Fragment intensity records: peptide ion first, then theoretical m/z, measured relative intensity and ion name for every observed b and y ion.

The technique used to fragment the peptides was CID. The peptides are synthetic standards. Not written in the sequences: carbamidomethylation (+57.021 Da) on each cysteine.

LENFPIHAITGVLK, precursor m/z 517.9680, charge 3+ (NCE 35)
-----
147.113 / 0.004 (y1)
180.136 / 0.022 (y3++)
208.647 / 0.003 (y4++)
243.134 / 1.000 (b2)
259.171 / 0.010 (y5++)
260.197 / 0.038 (y2)
315.713 / 0.008 (y6++)
351.231 / 0.006 (y7++)
357.177 / 0.161 (b3)
359.265 / 0.040 (y3)
416.287 / 0.094 (y4)
419.761 / 0.454 (y8++)
426.224 / 0.153 (b7++)
461.743 / 0.046 (b8++)
476.303 / 0.166 (y9++)
504.245 / 0.207 (b4)
518.285 / 0.001 (b9++)
524.829 / 0.687 (y10++)
568.809 / 0.009 (b10++)
598.364 / 0.639 (y11++)
601.298 / 0.024 (b5)
630.419 / 0.185 (y6)
646.854 / 0.293 (b12++)
655.385 / 0.094 (y12++)
701.456 / 0.260 (y7)
703.396 / 0.038 (b13++)
714.382 / 0.039 (b6)
719.906 / 0.829 (y13++)
838.515 / 0.109 (y8)
851.441 / 0.011 (b7)
922.478 / 0.008 (b8)
951.599 / 0.024 (y9)
1035.562 / 0.001 (b9)
1048.651 / 0.176 (y10)
1136.610 / 0.001 (b10)
1193.631 / 0.002 (b11)
1195.720 / 0.004 (y11)
1292.700 / 0.008 (b12)
-----

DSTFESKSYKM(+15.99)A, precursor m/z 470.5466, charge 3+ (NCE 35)
-----
183.096 / 0.010 (y3++)
203.066 / 0.143 (b2)
237.090 / 0.019 (y2)
264.628 / 0.009 (y4++)
304.114 / 0.026 (b3)
308.144 / 0.039 (y5++)
365.185 / 0.062 (y3)
372.191 / 0.042 (y6++)
415.707 / 0.280 (y7++)
441.696 / 0.096 (b8++)
451.182 / 0.050 (b4)
480.229 / 0.192 (y8++)
523.227 / 0.025 (b9++)
528.249 / 0.048 (y4)
553.763 / 0.708 (y9++)
580.225 / 0.029 (b5)
587.275 / 0.025 (b10++)
604.287 / 1.000 (y10++)
615.281 / 0.179 (y5)
647.803 / 0.045 (y11++)
660.792 / 0.110 (b11++)
667.257 / 0.014 (b6)
743.376 / 0.004 (y6)
795.352 / 0.008 (b7)
830.408 / 0.002 (y7)
882.384 / 0.003 (b8)
959.450 / 0.003 (y8)
1045.447 / 0.002 (b9)
1173.542 / 0.002 (b10)
1207.566 / 0.001 (y10)
-----

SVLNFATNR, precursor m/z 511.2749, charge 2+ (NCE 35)
-----
175.119 / 0.094 (y1)
187.108 / 0.259 (b2)
231.127 / 0.004 (y4++)
289.162 / 0.067 (y2)
300.192 / 0.162 (b3)
361.683 / 0.006 (y6++)
390.210 / 0.252 (y3)
414.235 / 0.227 (b4)
418.225 / 1.000 (y7++)
461.247 / 0.583 (y4)
561.303 / 0.131 (b5)
608.315 / 0.563 (y5)
632.340 / 0.056 (b6)
722.358 / 0.550 (y6)
733.388 / 0.056 (b7)
835.442 / 0.362 (y7)
847.431 / 0.050 (b8)
-----

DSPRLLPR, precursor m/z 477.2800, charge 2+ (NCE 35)
-----
175.119 / 0.011 (y1)
203.066 / 0.001 (b2)
249.674 / 0.001 (y4++)
272.172 / 0.016 (y2)
300.119 / 0.001 (b3)
327.724 / 0.006 (y5++)
341.698 / 0.001 (b6++)
376.250 / 0.041 (y6++)
385.256 / 0.009 (y3)
390.224 / 0.001 (b7++)
419.767 / 1.000 (y7++)
456.220 / 0.010 (b4)
498.340 / 0.021 (y4)
569.304 / 0.005 (b5)
654.441 / 0.003 (y5)
682.388 / 0.031 (b6)
751.494 / 0.001 (y6)
779.441 / 0.007 (b7)
-----

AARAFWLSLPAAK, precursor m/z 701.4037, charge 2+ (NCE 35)
-----
218.150 / 0.041 (y2)
289.187 / 0.023 (y3)
299.183 / 0.029 (b3)
350.224 / 0.064 (y7++)
352.187 / 0.006 (b6++)
370.220 / 0.019 (b4)
386.240 / 0.537 (y4)
408.729 / 0.004 (b7++)
443.263 / 0.032 (y8++)
452.245 / 0.013 (b8++)
499.324 / 0.080 (y5)
517.288 / 0.039 (b5)
552.316 / 0.015 (y10++)
557.314 / 0.034 (b10++)
586.356 / 0.129 (y6)
592.832 / 0.036 (b11++)
628.351 / 0.022 (b12++)
630.367 / 0.023 (y11++)
703.367 / 0.005 (b6)
816.452 / 0.171 (b7)
885.519 / 0.139 (y8)
903.484 / 0.149 (b8)
1016.568 / 1.000 (b9)
1032.588 / 0.031 (y9)
1103.625 / 0.075 (y10)
1113.620 / 0.012 (b10)
1184.657 / 0.160 (b11)
1255.695 / 0.219 (b12)
-----

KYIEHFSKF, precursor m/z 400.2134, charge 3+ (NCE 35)
-----
166.086 / 0.382 (y1)
191.110 / 0.015 (y3++)
203.128 / 0.009 (b3++)
264.644 / 0.106 (y4++)
292.166 / 0.038 (b2)
294.181 / 0.075 (y2)
333.174 / 0.122 (y5++)
336.179 / 0.338 (b5++)
381.213 / 0.128 (y3)
397.695 / 0.002 (y6++)
409.713 / 0.047 (b6++)
453.229 / 0.052 (b7++)
454.237 / 0.306 (y7++)
517.277 / 0.787 (b8++)
528.282 / 0.450 (y4)
534.292 / 0.087 (b4)
535.769 / 1.000 (y8++)
665.341 / 0.033 (y5)
671.351 / 0.117 (b5)
794.383 / 0.037 (y6)
818.420 / 0.007 (b6)
905.452 / 0.042 (b7)
907.467 / 0.007 (y7)
-----

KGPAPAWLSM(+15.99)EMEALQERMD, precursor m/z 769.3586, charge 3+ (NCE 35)
-----
226.137 / 0.004 (b5++)
265.085 / 0.061 (y2)
283.176 / 0.006 (b3)
354.214 / 0.029 (b4)
396.189 / 0.008 (y6++)
411.237 / 0.027 (b8++)
421.186 / 0.130 (y3)
451.266 / 0.004 (b5)
496.229 / 0.013 (y8++)
522.303 / 0.033 (b6)
528.271 / 0.026 (b10++)
550.229 / 0.244 (y4)
561.750 / 0.017 (y9++)
592.792 / 0.048 (b11++)
626.271 / 0.036 (y10++)
658.312 / 0.103 (b12++)
678.288 / 0.241 (y5)
699.789 / 0.039 (y11++)
708.383 / 0.062 (b7)
722.834 / 0.133 (b13++)
743.305 / 0.126 (y12++)
758.352 / 0.210 (b14++)
791.372 / 0.138 (y6)
799.847 / 0.021 (y13++)
814.894 / 0.445 (b15++)
821.467 / 0.129 (b8)
862.409 / 0.115 (y7)
878.923 / 0.397 (b16++)
892.886 / 0.026 (y14++)
908.499 / 0.038 (b9)
928.405 / 0.018 (y15++)
943.445 / 0.320 (b17++)
976.931 / 0.032 (y16++)
991.451 / 0.065 (y8)
1012.450 / 0.030 (y17++)
1021.495 / 1.000 (b18++)
1055.534 / 0.019 (b10)
1060.976 / 0.010 (y18++)
1087.016 / 0.129 (b19++)
1089.487 / 0.034 (y19++)
1122.492 / 0.025 (y9)
1184.577 / 0.017 (b11)
1251.534 / 0.008 (y10)
1315.617 / 0.010 (b12)
1398.570 / 0.001 (y11)
1444.660 / 0.005 (b13)
1485.602 / 0.006 (y12)
1515.697 / 0.005 (b14)
1628.781 / 0.003 (b15)
1756.840 / 0.001 (b16)
-----

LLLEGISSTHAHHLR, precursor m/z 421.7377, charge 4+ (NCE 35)
-----
142.425 / 0.001 (y3+++)
175.119 / 0.009 (y1)
188.112 / 0.002 (y4+++)
213.135 / 0.028 (y3++)
227.175 / 0.535 (b2)
257.477 / 0.002 (y6+++)
281.664 / 0.003 (y4++)
288.203 / 0.014 (y2)
291.160 / 0.004 (y7+++)
317.183 / 0.013 (y5++)
320.170 / 0.051 (y8+++)
340.259 / 0.056 (b3)
349.181 / 0.326 (y9+++)
385.712 / 0.079 (y6++)
425.262 / 0.005 (y3)
436.236 / 0.061 (y7++)
448.897 / 0.140 (y12+++)
466.249 / 0.005 (b13+++)
469.302 / 0.047 (b4)
479.752 / 0.147 (y8++)
523.268 / 1.000 (y9++)
526.293 / 0.140 (b10++)
526.324 / 0.140 (b5)
562.321 / 0.031 (y4)
579.810 / 0.050 (y10++)
608.321 / 0.684 (y11++)
630.341 / 0.025 (b12++)
633.358 / 0.006 (y5)
639.408 / 0.066 (b6)
672.842 / 0.274 (y12++)
726.440 / 0.018 (b7)
729.384 / 0.010 (y13++)
755.412 / 0.001 (b14++)
770.417 / 0.002 (y6)
813.472 / 0.001 (b8)
871.465 / 0.002 (y7)
958.497 / 0.001 (y8)
-----

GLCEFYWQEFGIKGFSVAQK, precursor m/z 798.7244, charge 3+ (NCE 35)
-----
275.171 / 0.004 (y2)
331.143 / 0.086 (b3)
340.192 / 0.026 (y6++)
346.208 / 0.021 (y3)
432.751 / 0.042 (y8++)
445.277 / 0.021 (y4)
460.186 / 0.072 (b4)
489.293 / 0.054 (y9++)
517.803 / 0.145 (y10++)
532.309 / 0.027 (y5)
591.338 / 0.158 (y11++)
607.254 / 0.114 (b5)
655.859 / 0.113 (y12++)
679.377 / 0.062 (y6)
719.888 / 0.324 (y13++)
736.399 / 0.340 (y7)
770.318 / 0.365 (b6)
812.928 / 0.588 (y14++)
858.398 / 0.047 (b14++)
864.494 / 0.050 (y8)
894.459 / 0.848 (y15++)
931.932 / 0.038 (b15++)
956.397 / 0.117 (b7)
967.994 / 1.000 (y16++)
977.578 / 0.046 (y9)
1024.982 / 0.051 (b17++)
1034.599 / 0.055 (y10)
1060.501 / 0.053 (b18++)
1084.456 / 0.067 (b8)
1124.530 / 0.057 (b19++)
1169.072 / 0.016 (y19++)
1181.668 / 0.025 (y11)
1213.498 / 0.030 (b9)
1310.710 / 0.013 (y12)
1360.567 / 0.043 (b10)
1438.769 / 0.004 (y13)
1530.672 / 0.027 (b12)
-----